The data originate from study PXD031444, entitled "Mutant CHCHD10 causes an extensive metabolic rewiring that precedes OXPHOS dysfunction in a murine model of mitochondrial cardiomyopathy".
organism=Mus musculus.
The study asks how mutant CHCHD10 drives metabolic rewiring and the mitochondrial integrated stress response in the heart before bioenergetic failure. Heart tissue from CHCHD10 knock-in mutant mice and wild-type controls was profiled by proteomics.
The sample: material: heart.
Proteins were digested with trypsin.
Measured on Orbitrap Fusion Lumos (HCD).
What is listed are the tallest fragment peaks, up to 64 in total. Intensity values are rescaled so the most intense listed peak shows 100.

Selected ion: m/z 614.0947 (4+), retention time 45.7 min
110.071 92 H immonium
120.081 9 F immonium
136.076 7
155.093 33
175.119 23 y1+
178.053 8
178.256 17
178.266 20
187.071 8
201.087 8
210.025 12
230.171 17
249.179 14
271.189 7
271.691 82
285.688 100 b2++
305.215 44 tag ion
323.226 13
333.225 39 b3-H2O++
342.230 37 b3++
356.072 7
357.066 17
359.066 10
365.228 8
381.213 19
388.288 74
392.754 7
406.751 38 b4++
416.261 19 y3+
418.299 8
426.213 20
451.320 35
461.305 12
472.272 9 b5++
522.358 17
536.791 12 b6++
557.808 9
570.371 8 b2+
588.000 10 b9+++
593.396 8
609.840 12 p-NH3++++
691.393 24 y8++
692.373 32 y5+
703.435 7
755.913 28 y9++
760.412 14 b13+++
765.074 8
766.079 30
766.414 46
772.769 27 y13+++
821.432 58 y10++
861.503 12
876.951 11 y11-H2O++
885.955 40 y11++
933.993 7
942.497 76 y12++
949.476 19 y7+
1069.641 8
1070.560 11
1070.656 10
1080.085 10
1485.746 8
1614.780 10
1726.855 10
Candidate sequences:
- HK[TMTpro]LEMEK[TMTpro]QEFEQLR [almost certain, 99%]
Molecular formula: C96[13C]14H179N25[15N]4O31S | Share of listed intensity explained: 54% | Backbone bonds with an ion: 10 of 13 | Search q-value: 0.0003 | From protein: Nexilin (Nexn, Q7TPW1) | Location: 330-343 | Observed mass: 2452.350 Da | Stretches of unproven order: Q8-E9, F10-E11, Q12-L13